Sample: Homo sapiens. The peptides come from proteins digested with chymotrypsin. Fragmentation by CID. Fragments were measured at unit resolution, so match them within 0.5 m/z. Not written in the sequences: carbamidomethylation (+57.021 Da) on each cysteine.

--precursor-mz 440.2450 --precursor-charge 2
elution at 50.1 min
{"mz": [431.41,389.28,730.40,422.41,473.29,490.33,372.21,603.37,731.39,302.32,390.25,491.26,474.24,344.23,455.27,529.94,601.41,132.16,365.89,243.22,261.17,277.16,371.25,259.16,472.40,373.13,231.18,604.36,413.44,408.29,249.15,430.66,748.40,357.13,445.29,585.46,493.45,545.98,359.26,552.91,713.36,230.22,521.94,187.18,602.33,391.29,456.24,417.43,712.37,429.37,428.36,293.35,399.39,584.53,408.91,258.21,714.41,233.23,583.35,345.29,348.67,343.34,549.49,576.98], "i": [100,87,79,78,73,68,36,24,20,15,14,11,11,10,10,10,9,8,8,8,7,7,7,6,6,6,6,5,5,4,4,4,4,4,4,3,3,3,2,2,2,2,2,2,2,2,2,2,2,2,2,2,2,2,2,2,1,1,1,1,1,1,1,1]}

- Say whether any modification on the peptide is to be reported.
  No modification to report.

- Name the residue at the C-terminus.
  The residue is leucine or isoleucine (L/I).

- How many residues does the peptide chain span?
  Peptide length = 7 residues.

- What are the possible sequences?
    EFLTKEL: confident, 99%

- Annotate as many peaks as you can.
  132.16 [y1], 243.22 [y2-H2O], 249.15 [a2], 259.16 [b2-H2O], 261.17 [y2], 277.16 [b2], 302.32 [y5++], 365.89 [b6-H2O++], 371.25 [y3-H2O], 372.21 [b3-H2O], 373.13 [b3-H2O 13C], 389.28 [y3], 390.25 [b3], 391.29 [b3 13C], 431.41 [p-H2O++], 472.40 [y4-H2O], 473.29 [b4-H2O or y4-NH3], 490.33 [y4], 585.46 [y5-H2O], 601.41 [b5-H2O], 603.37 [y5], 604.36 [y5 13C], 730.40 [b6-H2O], 748.40 [b6]

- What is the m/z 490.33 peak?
  The ion observed at m/z 490.33 is y4. It represents the last 4 residues (TKEL), charge 1+.